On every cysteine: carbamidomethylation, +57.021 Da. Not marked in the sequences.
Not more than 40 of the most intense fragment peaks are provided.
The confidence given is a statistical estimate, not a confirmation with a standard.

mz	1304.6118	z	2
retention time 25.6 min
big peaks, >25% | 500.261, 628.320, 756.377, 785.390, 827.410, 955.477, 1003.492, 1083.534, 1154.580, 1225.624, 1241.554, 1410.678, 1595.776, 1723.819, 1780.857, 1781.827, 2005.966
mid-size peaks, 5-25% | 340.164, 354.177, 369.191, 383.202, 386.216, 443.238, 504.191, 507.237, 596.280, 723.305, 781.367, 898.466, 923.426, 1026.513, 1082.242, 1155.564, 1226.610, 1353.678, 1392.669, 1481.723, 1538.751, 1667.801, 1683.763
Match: VACSGGAPGAGGAGGAGGAAAGAGAAGAGAGGPGGR
Posterior probability: 99%
Chemical formula: C102H166N40O39S | Error: +5.1 ppm | Intensity explained: 72% | Cleavages seen: 20 of 35 | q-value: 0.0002 | Neutral mass: 2607.209 Da | Order taken from the database: V1-A7, P8-A10, G12-A13, G18-A19, G27-A28, G29-A30, P33-R36
Marked peaks: 386.216: y4, 443.238: y5, 500.261: y6, 628.320: y8, 756.377: y10, 827.410: y11, 898.466: y12, 955.477: y13, 1026.513: y14, 1083.534: y15, 1154.580: y16, 1225.624: y17, 1353.678: y19, 1410.678: y20, 1481.723: y21, 1538.751: y22, 1595.776: y23, 1723.819: y25, 1780.857: y26, 2005.966: y29, 1003.492: y29^2+, 1781.827: b25, 369.191: y4-NH3, 340.164: internal PGAGG

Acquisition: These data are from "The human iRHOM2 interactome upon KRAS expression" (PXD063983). Taxon: Homo sapiens. The study asks which proteins bind the ADAM17 cofactor iRhom2 when oncogenic KRAS signalling is active. HA-tagged iRhom2, or empty vector as a bait control, was pulled down with anti-HA beads from HEK293T cells co-expressing GFP or KRAS G12V, in three independent experiments. Cleavage enzyme: trypsin. The spectra come from Q Exactive, and fragmentation was by HCD.